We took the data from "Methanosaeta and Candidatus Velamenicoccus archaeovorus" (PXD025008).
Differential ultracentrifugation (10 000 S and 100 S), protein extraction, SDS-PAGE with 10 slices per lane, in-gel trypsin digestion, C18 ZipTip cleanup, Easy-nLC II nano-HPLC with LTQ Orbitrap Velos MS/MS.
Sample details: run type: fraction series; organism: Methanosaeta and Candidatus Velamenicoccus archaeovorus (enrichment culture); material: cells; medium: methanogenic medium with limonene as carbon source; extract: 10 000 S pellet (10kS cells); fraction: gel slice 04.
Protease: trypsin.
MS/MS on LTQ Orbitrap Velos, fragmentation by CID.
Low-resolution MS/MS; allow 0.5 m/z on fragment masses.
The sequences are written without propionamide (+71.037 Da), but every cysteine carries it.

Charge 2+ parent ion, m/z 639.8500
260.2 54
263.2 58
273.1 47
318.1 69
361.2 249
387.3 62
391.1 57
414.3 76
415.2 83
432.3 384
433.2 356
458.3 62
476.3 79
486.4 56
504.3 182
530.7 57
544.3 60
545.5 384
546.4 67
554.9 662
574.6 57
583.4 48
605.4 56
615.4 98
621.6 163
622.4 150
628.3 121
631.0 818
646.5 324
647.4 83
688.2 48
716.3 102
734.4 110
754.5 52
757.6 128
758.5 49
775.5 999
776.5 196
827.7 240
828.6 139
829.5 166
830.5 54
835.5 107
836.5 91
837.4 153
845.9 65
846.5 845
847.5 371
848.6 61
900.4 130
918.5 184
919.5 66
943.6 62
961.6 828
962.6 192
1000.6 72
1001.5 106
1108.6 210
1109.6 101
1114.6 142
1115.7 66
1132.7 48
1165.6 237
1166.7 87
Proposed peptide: LGFDAETLATIK, 99%
Mods: none
Elemental formula: C58H95N13O19
Calculated monoisotopic mass: 1277.6867 Da
Error: -1.0 ppm
Backbone bonds with an ion: 11 of 11
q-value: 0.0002
Neutral mass: 1277.685 Da
Annotated peaks:
mz,ion
260.2,y(2) +IK
361.2,y(3) +T
432.3,y(4) +A
545.5,y(5) +L
646.5,y(6) +T
775.5,y(7) +E
846.5,y(8) +A
961.6,y(9) +D
1108.6,y(10) +F
554.9,y(10)^2
1165.6,y(11) +G
583.4,y(11)^2
318.1,b(3) +LGF
504.3,b(5) +DA
734.4,b(7) +ET
918.5,b(9) +LA
1132.7,b(11) +TI
414.3,y(4)-H2O
757.6,y(7)-H2O
943.6,y(9)-H2O
415.2,b(4)-H2O
486.4,b(5)-H2O
615.4,b(6)-H2O
716.3,b(7)-H2O
900.4,b(9)-H2O
1001.5,b(10)-H2O
1114.6,b(11)-H2O
476.3,a(5)
605.4,a(6)
829.5,b(8)-H2O or y(8)-NH3
631.0,parent-H2O^2
546.4,y(5) 13C
647.4,y(6) 13C
776.5,y(7) 13C
919.5,b(9) 13C
962.6,y(9) 13C
1109.6,y(10) 13C
1115.7,b(11)-H2O 13C
1166.7,y(11) 13C